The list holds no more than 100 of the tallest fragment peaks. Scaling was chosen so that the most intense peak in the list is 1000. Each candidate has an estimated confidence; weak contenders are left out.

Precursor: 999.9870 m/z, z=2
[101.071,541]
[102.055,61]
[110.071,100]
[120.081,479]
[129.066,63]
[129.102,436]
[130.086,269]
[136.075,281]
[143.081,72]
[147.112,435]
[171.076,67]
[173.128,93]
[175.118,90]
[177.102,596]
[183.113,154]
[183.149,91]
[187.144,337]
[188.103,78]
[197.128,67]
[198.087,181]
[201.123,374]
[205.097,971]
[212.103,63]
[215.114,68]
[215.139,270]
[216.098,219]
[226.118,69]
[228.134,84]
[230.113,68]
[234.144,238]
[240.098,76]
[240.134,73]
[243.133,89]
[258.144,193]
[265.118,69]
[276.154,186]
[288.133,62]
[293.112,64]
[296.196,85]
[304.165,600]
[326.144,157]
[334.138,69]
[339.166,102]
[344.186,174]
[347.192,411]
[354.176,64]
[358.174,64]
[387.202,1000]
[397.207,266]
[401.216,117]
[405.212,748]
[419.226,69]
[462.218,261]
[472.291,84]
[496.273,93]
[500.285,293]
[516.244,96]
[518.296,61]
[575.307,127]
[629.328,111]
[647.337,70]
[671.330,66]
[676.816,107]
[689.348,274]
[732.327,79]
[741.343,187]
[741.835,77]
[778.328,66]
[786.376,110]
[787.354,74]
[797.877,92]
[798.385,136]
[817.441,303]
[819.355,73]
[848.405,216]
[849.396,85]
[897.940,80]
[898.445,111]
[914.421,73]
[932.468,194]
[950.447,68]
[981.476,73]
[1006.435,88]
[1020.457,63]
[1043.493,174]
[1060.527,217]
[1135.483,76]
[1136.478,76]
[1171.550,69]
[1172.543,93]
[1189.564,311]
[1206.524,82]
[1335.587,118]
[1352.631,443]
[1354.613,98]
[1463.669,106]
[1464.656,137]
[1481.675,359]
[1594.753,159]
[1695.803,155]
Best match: GFVTIEYEQDKNLDAEK
How sure: firm
Modified residues: none; Chemical formula: C88H135N21O32; Theoretical neutral mass: 1997.9582 Da; Mass error: +0.6 ppm; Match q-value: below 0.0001; Residues the ladder does not order: G1-F2
Ion assignments: 147.112 is y(1); 276.154 is y(2); 347.192 is y(3); 462.218 is y(4); 575.307 is y(5); 689.348 is y(6); 817.441 is y(7); 932.468 is y(8); 1060.527 is y(9); 1189.564 is y(10); 1352.631 is y(11); 676.816 is y(11)++; 1481.675 is y(12); 741.343 is y(12)++; 1594.753 is y(13); 797.877 is y(13)++; 1695.803 is y(14); 848.405 is y(14)++; 897.940 is y(15)++; 205.097 is b(2); 304.165 is b(3); 405.212 is b(4); 518.296 is b(5); 647.337 is b(6); 129.102 is y(1)-H2O; 130.086 is y(1)-NH3; 258.144 is y(2)-H2O; 671.330 is y(6)-H2O; 1043.493 is y(9)-NH3; 1171.550 is y(10)-H2O; 1172.543 is y(10)-NH3; 1463.669 is y(12)-H2O; 1464.656 is y(12)-NH3; 732.327 is y(12)-H2O++; 387.202 is b(4)-H2O; 500.285 is b(5)-H2O; 629.328 is b(6)-H2O; 177.102 is a(2); 173.128 is VT-CO internal; 183.113 is VT-H2O internal; 187.144 is TI-CO internal; 197.128 is TI-H2O internal; 201.123 is VT internal; 215.139 is TI internal; 228.134 is NL internal; 243.133 is IE internal; 265.118 is EY-CO internal; 293.112 is EY internal; 101.071 is imm. Q; 102.055 is imm. E; 120.081 is imm. F; 136.075 is imm. Y; 798.385 is y(13)++ isotope; 898.445 is y(15)++ isotope

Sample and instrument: The sample originates from Drosophila melanogaster. The proteins had been digested by trypsin. Fragmentation was carried out by HCD, with Q Exactive as the instrument.